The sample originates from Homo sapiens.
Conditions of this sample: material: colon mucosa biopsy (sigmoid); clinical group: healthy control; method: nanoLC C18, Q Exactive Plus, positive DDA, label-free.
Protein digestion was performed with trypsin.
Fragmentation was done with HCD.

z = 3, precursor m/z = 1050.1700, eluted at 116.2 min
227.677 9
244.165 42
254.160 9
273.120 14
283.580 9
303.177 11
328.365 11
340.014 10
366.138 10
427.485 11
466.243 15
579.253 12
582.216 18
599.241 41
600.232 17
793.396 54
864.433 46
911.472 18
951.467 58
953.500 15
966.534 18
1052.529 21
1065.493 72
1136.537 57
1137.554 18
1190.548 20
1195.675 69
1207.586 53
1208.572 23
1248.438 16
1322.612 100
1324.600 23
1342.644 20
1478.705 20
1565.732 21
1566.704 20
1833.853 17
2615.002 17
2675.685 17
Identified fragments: y2 (303.177), y3 (466.243), y6 (793.396), y7 (864.433), y8 (951.467), y10 (1136.537), y11 (1207.586), y12 (1322.612), y14 (1478.705), y15 (1565.732), b3 (273.120), y11-NH3 (1190.548), b6-H2O (599.241), b6-NH3 (600.232), b12-NH3 (1324.600)
Potential peptides:
1. QSGQTDPLQKEELQSGVDAANSAAQQYQR picked at isotope +1, 0.85
Modifications: none; Monoisotopic mass: 3146.4865 Da; Matched intensity: 52%; Precursor neutral mass: 3147.488 Da (M+1 peak)